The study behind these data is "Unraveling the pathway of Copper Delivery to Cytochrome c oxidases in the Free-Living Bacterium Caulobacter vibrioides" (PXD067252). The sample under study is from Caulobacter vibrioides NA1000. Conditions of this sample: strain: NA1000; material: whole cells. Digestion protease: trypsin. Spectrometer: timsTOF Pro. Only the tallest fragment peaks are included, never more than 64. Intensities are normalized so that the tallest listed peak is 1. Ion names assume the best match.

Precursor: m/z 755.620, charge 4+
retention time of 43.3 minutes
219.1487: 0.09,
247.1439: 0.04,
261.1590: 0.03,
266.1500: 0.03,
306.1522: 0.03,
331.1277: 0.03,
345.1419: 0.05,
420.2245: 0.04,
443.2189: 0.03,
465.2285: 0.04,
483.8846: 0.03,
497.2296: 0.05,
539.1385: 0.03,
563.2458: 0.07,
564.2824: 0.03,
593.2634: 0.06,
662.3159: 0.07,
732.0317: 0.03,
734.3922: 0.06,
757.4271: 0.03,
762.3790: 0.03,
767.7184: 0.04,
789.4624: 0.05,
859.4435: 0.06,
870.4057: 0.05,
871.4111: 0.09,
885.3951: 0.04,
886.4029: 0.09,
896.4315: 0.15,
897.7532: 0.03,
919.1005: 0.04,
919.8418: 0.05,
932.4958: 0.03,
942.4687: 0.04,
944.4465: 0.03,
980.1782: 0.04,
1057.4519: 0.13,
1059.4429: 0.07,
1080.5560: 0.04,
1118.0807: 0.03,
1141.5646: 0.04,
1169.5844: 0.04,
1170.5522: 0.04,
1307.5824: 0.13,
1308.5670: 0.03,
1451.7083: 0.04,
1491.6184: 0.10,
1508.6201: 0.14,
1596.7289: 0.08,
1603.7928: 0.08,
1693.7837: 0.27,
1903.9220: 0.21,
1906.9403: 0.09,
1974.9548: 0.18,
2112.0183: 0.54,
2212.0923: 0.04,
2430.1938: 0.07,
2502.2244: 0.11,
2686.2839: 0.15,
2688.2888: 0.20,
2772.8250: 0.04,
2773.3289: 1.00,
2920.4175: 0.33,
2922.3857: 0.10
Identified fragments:
  219.1487 a2
  247.1439 b2
  345.1419 internal-SGEA
  443.2189 y3
  885.3951 y8
  1057.4519 y10
  1141.5646 y22++
  1307.5824 y12
  1451.7083 y28-H2O++
  1596.7289 y15
  1693.7837 y16
  1903.9220 y18
  1974.9548 y19
  2112.0183 y20
  2686.2839 y26
  2773.3289 y27
  2920.4175 y28
Best candidate: VFSGEAFAVHAPLPFAAHLGDEGAANHMR
Posterior probability: 99%
Calculated monoisotopic mass: 3018.4559 Da | Matched intensity: 55% | Bond coverage: 13 of 28 | From protein: N-succinylarginine dihydrolase 1 (astB1, Q9AAL4) | Neutral mass: 3018.451 Da | Order not fixed by the main ion series: G4-F7, A8-V9, P12-L13, F15-A17, H18-L19, G20-D21, E22-N26, H27-R29